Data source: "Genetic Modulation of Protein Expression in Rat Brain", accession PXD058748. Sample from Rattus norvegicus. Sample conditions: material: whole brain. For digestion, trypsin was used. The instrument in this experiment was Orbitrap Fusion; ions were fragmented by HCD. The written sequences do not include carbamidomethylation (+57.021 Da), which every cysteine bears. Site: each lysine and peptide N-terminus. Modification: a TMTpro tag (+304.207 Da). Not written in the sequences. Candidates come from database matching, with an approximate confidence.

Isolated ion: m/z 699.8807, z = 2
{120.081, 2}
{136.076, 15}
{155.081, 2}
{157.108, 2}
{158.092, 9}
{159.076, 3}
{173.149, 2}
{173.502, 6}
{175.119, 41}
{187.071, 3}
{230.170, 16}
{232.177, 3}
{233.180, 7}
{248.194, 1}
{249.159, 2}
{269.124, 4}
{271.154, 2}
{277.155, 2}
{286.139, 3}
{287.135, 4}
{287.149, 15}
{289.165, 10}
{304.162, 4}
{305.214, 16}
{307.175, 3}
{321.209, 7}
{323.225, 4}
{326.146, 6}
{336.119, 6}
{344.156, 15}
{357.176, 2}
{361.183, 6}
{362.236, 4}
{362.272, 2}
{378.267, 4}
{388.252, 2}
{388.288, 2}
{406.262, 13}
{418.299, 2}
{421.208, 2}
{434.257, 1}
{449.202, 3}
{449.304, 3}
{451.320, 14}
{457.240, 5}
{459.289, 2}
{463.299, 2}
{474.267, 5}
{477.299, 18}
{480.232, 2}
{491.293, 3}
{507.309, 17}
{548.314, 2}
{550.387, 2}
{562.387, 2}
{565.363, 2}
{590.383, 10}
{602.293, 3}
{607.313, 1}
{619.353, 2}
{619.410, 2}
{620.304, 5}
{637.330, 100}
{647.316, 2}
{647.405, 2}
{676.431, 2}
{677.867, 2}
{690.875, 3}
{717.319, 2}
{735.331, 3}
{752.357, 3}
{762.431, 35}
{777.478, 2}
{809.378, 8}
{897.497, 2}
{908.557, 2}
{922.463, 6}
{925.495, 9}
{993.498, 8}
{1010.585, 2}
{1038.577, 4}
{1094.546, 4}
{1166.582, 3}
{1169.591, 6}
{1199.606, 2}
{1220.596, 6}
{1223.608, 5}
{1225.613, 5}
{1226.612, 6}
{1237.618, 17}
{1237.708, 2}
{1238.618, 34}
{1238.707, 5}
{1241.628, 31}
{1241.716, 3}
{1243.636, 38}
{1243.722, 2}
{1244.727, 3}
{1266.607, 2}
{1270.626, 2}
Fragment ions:
175.119: y1 +R
304.162: y2 +E
361.183: y3 +G
474.267: y4 +L
637.330: y5 +Y
752.357: y6 +D
809.378: y7 +G
922.463: y8 +I
993.498: y9 +A
406.262: b1 +T
477.299: b2 +A
590.383: b3 +I
647.405: b4 +G
762.431: b5 +D
925.495: b6 +Y
1038.577: b7 +L
157.108: y1-18
158.092: y1-17
287.135: y2-17
344.156: y3-17
457.240: y4-17
620.304: y5-17
735.331: y6-17
459.289: b2-18
378.267: a1
449.304: a2
562.387: a3
619.410: a4
897.497: a6
1010.585: a7
690.875: precursor-18^2+
159.076: internal-GE-28
187.071: internal-GE
249.159: internal-YL-28
277.155: internal-YL
286.139: internal-IGD
336.119: internal-GDY
357.176: internal-AIGD
449.202: internal-IGDY
136.076: imm Y
305.214: cleaved tag
Likeliest peptide: TAIGDYLGER (confidence 99%)
PTMs: only the fixed ones
Elemental formula: C55[13C]7H100N14[15N]2O20
Theoretical neutral mass: 1397.7475 Da
Error: -0.5 ppm
Matched intensity: 53%
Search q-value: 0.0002
Precursor neutral mass: 1397.747 Da
Order taken from the database: none